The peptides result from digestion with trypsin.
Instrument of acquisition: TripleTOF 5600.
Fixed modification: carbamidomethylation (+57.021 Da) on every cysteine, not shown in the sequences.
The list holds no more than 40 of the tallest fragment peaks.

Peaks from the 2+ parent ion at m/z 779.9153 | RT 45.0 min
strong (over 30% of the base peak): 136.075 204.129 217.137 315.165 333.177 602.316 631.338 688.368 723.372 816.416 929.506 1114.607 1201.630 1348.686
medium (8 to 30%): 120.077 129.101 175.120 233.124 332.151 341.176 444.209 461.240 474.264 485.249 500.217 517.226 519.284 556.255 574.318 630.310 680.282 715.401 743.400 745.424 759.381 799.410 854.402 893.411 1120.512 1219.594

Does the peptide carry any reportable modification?
The answer is no.

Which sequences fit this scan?
IPFSGQIQGGLQEGK
Estimated probability: 0.99

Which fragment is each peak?
723.372 → y14²⁺
1348.686 → y13
1201.630 → y12
816.416 → y8
929.506 → y9
631.338 → y6
688.368 → y7
333.177 → y3
315.165 → y3-H2O
743.400 → b7
461.240 → y4
444.209 → y4-NH3
129.101 → y1-H2O
574.318 → y5
799.410 → y8-NH3